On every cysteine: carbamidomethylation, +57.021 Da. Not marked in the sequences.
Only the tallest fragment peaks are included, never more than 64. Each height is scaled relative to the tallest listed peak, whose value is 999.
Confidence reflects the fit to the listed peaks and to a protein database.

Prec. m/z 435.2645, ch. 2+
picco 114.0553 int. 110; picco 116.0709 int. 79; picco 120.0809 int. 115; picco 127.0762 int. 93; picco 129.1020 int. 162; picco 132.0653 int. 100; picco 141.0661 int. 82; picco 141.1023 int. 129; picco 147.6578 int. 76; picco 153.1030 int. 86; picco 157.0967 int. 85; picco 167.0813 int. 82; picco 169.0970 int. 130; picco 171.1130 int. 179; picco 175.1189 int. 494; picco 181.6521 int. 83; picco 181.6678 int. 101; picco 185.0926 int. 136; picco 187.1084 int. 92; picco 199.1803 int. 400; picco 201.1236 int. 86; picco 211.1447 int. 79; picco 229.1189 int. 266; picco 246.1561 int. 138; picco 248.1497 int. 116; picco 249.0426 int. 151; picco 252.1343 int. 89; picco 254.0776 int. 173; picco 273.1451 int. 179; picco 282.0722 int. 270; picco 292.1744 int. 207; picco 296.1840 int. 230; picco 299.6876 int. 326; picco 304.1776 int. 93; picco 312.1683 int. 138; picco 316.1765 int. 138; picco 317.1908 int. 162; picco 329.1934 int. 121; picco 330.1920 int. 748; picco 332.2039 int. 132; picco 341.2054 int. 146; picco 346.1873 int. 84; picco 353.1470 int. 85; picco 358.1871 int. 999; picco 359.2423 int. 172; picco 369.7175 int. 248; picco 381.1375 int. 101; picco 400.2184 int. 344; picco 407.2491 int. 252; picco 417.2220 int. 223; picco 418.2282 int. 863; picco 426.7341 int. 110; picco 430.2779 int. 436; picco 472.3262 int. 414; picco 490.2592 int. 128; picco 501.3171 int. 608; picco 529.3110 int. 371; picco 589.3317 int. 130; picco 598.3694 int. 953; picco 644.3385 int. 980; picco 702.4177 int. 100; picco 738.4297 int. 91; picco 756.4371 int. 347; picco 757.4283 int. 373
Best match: IGTPALAAR
Confidence in the match: very strong
Competing matches: none
Precursor mass error: +1.6 ppm
Share of listed intensity explained: 28%
Cleavages seen: 8 of 8
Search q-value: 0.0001
Protein match: Serine hydroxymethyltransferase 2 (glyA2, P9WGI7)
Organism: Mycobacterium tuberculosis
Neutral mass: 868.514 Da
Peak identities:
- y1, 175.1189
- y2, 246.1561
- y3, 317.1908
- y4, 430.2779
- y5, 501.3171
- y6, 598.3694
- y6^2, 299.6876
- y8, 756.4371
- b2, 171.1130
- y7-18^2, 341.2054
- y8-18, 738.4297
- y8-18^2, 369.7175
- b2-18, 153.1030

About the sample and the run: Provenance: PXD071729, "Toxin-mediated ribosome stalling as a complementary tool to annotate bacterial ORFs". Species of origin: Mycobacterium tuberculosis H37Rv. Digest: trypsin. Measured on Orbitrap Eclipse.